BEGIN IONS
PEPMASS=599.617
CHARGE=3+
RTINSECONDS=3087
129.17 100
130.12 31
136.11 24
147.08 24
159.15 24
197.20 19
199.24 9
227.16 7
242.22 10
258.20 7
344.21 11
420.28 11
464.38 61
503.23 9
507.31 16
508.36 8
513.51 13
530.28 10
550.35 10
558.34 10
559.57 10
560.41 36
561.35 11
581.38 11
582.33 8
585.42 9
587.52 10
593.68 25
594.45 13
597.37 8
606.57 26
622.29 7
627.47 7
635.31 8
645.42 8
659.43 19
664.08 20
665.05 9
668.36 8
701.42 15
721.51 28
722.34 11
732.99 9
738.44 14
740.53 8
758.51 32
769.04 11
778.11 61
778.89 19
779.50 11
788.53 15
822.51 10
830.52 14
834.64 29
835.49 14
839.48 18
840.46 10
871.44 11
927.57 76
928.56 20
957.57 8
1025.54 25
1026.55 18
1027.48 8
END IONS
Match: KILDDWGETCKGCAEK picked at isotope +1 - 90%
Protein match: Mesencephalic astrocyte-derived neurotrophic factor (MANF, P55145) | Protein's organism: Homo sapiens
Fragment assignments: 129.17 is y1-H2O; 778.11 is y14++; 834.64 is y15++; 721.51 is y13++; 606.57 is y11++; 593.68 is parent-H2O+++; 1025.54 is y10; 147.08 is y1; 159.15 is immonium W; 664.08 is y12++; 839.48 is y8; 1026.55 is y10 13C; 507.31 is y5; 738.44 is y7; 513.51 is y10++; 420.28 is y8++; 581.38 is b10++; 242.22 is b2; 840.46 is y8 13C; 585.42 is b5; 957.57 is b8; 645.42 is b11++; 635.31 is y6; 258.20 is y2-H2O

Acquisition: The sample analysed here came from Homo sapiens. Protein cleavage by trypsin. Fragmentation by HCD; spectra measured on Orbitrap Fusion. Expect fragment mass errors of up to 0.5 m/z.